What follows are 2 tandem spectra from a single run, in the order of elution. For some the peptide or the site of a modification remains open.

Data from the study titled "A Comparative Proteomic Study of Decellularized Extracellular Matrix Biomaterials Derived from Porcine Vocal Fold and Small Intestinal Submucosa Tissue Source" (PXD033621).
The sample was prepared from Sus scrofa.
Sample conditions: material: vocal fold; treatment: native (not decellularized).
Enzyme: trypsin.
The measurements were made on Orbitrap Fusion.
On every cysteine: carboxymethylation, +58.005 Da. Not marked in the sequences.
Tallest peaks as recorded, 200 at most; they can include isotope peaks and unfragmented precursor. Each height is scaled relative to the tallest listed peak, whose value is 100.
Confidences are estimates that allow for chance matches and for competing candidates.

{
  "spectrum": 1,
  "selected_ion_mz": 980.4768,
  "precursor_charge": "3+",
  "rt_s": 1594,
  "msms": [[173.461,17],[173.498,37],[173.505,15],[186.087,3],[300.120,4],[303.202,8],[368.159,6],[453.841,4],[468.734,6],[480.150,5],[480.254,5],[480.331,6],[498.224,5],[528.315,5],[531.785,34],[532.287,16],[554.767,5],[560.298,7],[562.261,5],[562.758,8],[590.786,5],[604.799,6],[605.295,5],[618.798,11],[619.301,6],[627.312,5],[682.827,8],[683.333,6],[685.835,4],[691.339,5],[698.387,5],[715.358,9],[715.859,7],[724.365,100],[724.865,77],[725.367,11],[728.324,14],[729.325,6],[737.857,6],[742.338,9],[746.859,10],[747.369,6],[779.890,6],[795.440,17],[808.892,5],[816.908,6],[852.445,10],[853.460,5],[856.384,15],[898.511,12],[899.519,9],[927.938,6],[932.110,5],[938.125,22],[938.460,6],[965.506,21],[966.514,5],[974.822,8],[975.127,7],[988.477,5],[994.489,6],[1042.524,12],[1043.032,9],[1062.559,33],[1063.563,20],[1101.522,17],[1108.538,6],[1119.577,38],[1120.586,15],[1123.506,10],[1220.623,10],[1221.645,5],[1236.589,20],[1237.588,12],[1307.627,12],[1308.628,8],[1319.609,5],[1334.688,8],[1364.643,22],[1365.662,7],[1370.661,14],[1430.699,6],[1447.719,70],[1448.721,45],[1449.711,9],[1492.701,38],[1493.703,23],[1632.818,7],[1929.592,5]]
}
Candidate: GAP[+15.9949]GEKGEGGPP[+15.9949]GIAGQP[+15.9949]GGTGPP[+15.9949]GPP[+15.9949]GPQGVK
Estimated probability: 70%
Assigned peaks:
y3+ 303.202
y5+ 528.315
y7+ 698.387
y8+ 795.440
y10+ 965.506
y11+ 1062.559
y11++ 531.785
y12+ 1119.577
y12++ 560.298
y13+ 1220.623
y15+ 1334.688
y16+ 1447.719
y16++ 724.365
y18+ 1632.818
y18++ 816.908
y23++ 1042.524
b8+ 742.338
b10+ 856.384
b13+ 1123.506
b13++ 562.261
b14+ 1236.589
b14++ 618.798
b15+ 1307.627
b16+ 1364.643
b16++ 682.827
b17+ 1492.701
b17++ 746.859
y16-NH3+ 1430.699
y16-H2O++ 715.358
y17-NH3++ 779.890
b17-H2O++ 737.857
internal GQ 186.087
internal P[+15.9949]GE 300.120
y11++ isotope 532.287
b14++ isotope 619.301
b16++ isotope 683.333
y16-H2O++ isotope 715.859
y16++ isotope 724.865
y16++ 2nd isotope 725.367
y10+ isotope 966.514
y23++ isotope 1043.032
y11+ isotope 1063.563
y12+ isotope 1120.586
b14+ isotope 1237.588
b15+ isotope 1308.628
y16+ isotope 1448.721
b17+ isotope 1493.703

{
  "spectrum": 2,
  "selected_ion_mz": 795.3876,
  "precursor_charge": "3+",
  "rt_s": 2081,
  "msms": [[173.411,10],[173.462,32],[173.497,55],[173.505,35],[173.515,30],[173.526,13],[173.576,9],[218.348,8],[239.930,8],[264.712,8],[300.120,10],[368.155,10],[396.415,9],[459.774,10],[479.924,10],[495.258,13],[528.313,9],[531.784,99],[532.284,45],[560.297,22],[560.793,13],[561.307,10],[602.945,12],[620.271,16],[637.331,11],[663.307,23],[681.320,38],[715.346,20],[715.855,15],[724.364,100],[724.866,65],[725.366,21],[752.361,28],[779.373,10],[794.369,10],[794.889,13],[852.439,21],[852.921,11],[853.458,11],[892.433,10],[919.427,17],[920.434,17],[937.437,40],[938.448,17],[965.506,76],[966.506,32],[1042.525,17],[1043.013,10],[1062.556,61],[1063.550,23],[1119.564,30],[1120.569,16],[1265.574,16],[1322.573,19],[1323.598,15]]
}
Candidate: GEGGPP[+15.9949]GIAGQP[+15.9949]GGTGPP[+15.9949]GPP[+15.9949]GPQGVK
Estimated probability: 30%
Assigned peaks:
y5+ 528.313
y10+ 965.506
y11+ 1062.556
y11++ 531.784
y12+ 1119.564
y12++ 560.297
y16++ 724.364
y23++ 1042.525
b8+ 681.320
b9+ 752.361
b11+ 937.437
b15+ 1265.574
b8-H2O+ 663.307
b11-H2O+ 919.427
y11++ isotope 532.284
y12++ isotope 560.793
y16++ isotope 724.866
y16++ 2nd isotope 725.366
b11-H2O+ isotope 920.434
b11+ isotope 938.448
y10+ isotope 966.506
y11+ isotope 1063.550
y12+ isotope 1120.569